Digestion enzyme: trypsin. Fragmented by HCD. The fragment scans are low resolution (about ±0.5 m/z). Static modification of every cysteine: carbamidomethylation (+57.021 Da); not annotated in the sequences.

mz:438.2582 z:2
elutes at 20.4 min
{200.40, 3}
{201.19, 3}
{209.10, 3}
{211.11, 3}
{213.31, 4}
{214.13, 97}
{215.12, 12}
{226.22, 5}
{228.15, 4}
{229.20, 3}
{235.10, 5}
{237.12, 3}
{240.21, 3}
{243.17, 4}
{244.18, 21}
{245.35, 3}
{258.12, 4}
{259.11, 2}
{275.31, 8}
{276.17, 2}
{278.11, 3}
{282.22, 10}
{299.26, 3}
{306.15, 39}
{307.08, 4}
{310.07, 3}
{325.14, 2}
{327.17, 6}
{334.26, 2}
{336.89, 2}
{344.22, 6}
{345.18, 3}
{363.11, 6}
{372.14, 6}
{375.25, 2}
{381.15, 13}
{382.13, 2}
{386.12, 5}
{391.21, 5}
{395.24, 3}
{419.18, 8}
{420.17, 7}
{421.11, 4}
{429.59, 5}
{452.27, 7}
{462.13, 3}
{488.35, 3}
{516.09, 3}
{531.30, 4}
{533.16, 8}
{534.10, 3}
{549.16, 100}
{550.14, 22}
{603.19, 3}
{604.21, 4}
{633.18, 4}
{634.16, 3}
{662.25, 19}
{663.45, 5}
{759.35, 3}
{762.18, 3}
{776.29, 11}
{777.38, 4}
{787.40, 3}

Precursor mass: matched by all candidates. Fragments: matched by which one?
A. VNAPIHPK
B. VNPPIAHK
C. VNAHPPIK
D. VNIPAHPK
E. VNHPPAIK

Candidate D, VNIPAHPK.

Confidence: secure
Fragment ions: 244.18: y2; 381.15: y3; 452.27: y4; 549.16: y5; 275.31: y5++; 662.25: y6; 776.29: y7; 214.13: b2; 327.17: b3; 310.07: b3-NH3; 382.13: y3 13C; 550.14: y5 13C; 777.38: y7 13C